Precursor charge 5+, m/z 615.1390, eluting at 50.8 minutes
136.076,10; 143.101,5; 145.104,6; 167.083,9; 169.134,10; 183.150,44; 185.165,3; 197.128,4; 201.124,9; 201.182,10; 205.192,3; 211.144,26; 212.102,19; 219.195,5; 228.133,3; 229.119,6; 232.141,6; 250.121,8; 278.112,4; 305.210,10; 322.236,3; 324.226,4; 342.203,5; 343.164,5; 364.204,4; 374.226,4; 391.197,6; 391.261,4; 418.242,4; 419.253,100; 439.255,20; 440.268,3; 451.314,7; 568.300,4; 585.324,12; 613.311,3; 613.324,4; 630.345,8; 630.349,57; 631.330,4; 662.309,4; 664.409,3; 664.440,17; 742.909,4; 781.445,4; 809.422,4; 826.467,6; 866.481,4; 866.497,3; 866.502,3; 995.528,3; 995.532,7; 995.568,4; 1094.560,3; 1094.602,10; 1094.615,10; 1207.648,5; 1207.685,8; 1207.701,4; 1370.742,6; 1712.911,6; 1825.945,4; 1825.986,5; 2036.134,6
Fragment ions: y1 (451.314), y3 (664.440), y5 (866.502), y6 (995.532), y7 (1094.615), y8 (1207.701), y9 (1370.742), y10(2+) (742.909), y12 (1712.911), y13 (1825.986), y15 (2036.134), b1 (419.253), b3 (630.349), b5 (826.467), b3-NH3 (613.324), b5-NH3 (809.422), a1 (391.261), int PV-CO (169.134), int PI-CO (183.150), int PV (197.128), int ID-CO (201.124), int PI (211.144), int PN (212.102), int IN (228.133), int ID (229.119), int NY-CO (250.121), int NY (278.112), int IPL (324.226), int LID (342.203), int DIN (343.164), int INY (391.197), int PLID (439.255), imm. Y (136.076), tag ion (305.210)
Sequences that fit: {"[iTRAQ8plex]-NPNPVPIPLIDINYLVESDGRK[iTRAQ8plex]": "firm, 99%"}
Modifications: an iTRAQ 8-plex tag on the N-terminus and an iTRAQ 8-plex tag on K22; Molecular formula: C125[13C]14H227N35[15N]2O40; Precursor error: -22.4 ppm; Backbone bonds with an ion: 14 of 21; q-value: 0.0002; Residues whose order the peaks leave open: P2-N3, P4-V5, P6-I7, P8-L9, D11-I12, S18-D19, G20-R21

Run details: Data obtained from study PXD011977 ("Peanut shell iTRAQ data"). Sampled organism(s): Arachis hypogaea. Sample details: run type: fraction series; material: shell; extract: high-pH reversed-phase peptide fraction; itraq channels: mixed treatment conditions. The sample was digested using trypsin. The mass spectrometer used for acquisition was TripleTOF 5600.